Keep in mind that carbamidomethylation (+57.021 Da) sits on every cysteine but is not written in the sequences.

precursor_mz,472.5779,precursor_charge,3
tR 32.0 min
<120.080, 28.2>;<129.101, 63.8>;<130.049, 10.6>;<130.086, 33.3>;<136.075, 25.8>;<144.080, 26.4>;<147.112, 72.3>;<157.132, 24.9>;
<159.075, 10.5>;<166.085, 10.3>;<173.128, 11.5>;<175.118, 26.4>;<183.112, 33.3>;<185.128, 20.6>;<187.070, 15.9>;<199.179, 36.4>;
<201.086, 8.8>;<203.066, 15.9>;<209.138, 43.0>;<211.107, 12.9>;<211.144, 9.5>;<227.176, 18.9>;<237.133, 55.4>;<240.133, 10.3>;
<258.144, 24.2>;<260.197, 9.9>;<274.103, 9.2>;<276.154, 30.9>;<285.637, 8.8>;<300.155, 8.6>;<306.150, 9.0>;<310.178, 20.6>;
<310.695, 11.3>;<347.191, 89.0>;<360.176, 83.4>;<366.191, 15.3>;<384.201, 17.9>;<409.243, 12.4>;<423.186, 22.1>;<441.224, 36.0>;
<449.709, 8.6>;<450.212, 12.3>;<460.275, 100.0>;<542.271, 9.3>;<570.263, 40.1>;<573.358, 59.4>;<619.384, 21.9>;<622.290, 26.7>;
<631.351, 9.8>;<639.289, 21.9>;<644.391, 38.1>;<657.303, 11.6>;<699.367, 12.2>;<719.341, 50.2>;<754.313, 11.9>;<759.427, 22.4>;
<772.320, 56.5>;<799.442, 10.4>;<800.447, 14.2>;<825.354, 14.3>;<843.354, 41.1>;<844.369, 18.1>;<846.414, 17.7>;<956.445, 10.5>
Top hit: HVFGESDALIAEK (prob. 0.99)
Mods: none | Explained intensity: 67% | Cleavages seen: 11 of 12 | Protein match: Triosephosphate isomerase (tpi-1, Q10657) | Protein's organism: Caenorhabditis elegans | Observed mass: 1414.712 Da | Order taken from the database: H1-V2
Interpreted peaks:
<120.080, 28.2> <immonium F>;<129.101, 63.8> <y1-H2O>;<130.049, 10.6> <?>;<130.086, 33.3> <y1-NH3>;<136.075, 25.8> <?>;<144.080, 26.4> <?>;<147.112, 72.3> <y1>;<157.132, 24.9> <internal AL-CO>;
<159.075, 10.5> <internal GE-CO>;<166.085, 10.3> <?>;<173.128, 11.5> <?>;<175.118, 26.4> <?>;<183.112, 33.3> <?>;<185.128, 20.6> <internal AL>;<187.070, 15.9> <internal GE>;<199.179, 36.4> <internal LI-CO>;
<201.086, 8.8> <internal AE>;<203.066, 15.9> <internal SD>;<209.138, 43.0> <a2>;<211.107, 12.9> <?>;<211.144, 9.5> <?>;<227.176, 18.9> <internal LI>;<237.133, 55.4> <b2>;<240.133, 10.3> <?>;
<258.144, 24.2> <y2-H2O>;<260.197, 9.9> <?>;<274.103, 9.2> <internal GES>;<276.154, 30.9> <y2>;<285.637, 8.8> <b5++>;<300.155, 8.6> <internal DAL>;<306.150, 9.0> <?>;<310.178, 20.6> <?>;
<310.695, 11.3> <?>;<347.191, 89.0> <y3>;<360.176, 83.4> <?>;<366.191, 15.3> <b3-H2O>;<384.201, 17.9> <b3>;<409.243, 12.4> <?>;<423.186, 22.1> <?>;<441.224, 36.0> <b4>;
<449.709, 8.6> <?>;<450.212, 12.3> <?>;<460.275, 100.0> <y4>;<542.271, 9.3> <a5>;<570.263, 40.1> <b5>;<573.358, 59.4> <y5>;<619.384, 21.9> <?>;<622.290, 26.7> <?>;
<631.351, 9.8> <?>;<639.289, 21.9> <b6-H2O>;<644.391, 38.1> <y6>;<657.303, 11.6> <b6>;<699.367, 12.2> <?>;<719.341, 50.2> <?>;<754.313, 11.9> <b7-H2O>;<759.427, 22.4> <y7>;
<772.320, 56.5> <b7>;<799.442, 10.4> <?>;<800.447, 14.2> <?>;<825.354, 14.3> <b8-H2O>;<843.354, 41.1> <b8>;<844.369, 18.1> <?>;<846.414, 17.7> <?>;<956.445, 10.5> <b9>

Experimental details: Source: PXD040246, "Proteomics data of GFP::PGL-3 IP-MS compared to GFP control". Organism(s): Caenorhabditis elegans. Conditions of this sample: material: embryos; treatment: heat stress (26 °C); extract: GFP-Trap immunoprecipitation. Proteins were proteolysed with trypsin. The instrument in this experiment was Orbitrap Exploris 480; ions were fragmented by HCD.